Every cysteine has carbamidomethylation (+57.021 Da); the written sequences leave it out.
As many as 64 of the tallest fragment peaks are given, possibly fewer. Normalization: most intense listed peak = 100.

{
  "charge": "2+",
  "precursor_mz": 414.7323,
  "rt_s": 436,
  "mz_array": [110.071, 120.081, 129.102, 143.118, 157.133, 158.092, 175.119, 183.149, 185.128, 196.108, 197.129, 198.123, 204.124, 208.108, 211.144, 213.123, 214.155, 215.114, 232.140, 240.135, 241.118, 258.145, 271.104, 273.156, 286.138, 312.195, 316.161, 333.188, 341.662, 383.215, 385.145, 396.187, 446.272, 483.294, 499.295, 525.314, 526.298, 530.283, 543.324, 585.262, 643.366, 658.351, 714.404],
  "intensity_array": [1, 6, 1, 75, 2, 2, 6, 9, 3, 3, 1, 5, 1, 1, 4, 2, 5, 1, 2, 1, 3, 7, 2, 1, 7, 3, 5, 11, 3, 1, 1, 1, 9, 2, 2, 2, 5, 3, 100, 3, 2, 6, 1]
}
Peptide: TPSPLTGR
Confidence in the match: firm, 99%
Mass error: -0.1 ppm; Share of listed intensity explained: 55%; Cleavages seen: 5 of 7; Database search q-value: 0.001
Fragment annotation:
543.32: y5
333.19: y3
183.15: internal PL-CO
446.27: y4
258.15: a3
286.14: b3
175.12: y1
316.16: y3-NH3
526.30: y5-NH3
211.14: internal PL
158.09: y1-NH3
232.14: y2
525.31: y5-H2O
215.11: y2-NH3

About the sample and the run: The protease used was trypsin. Acquired on Orbitrap Fusion Lumos.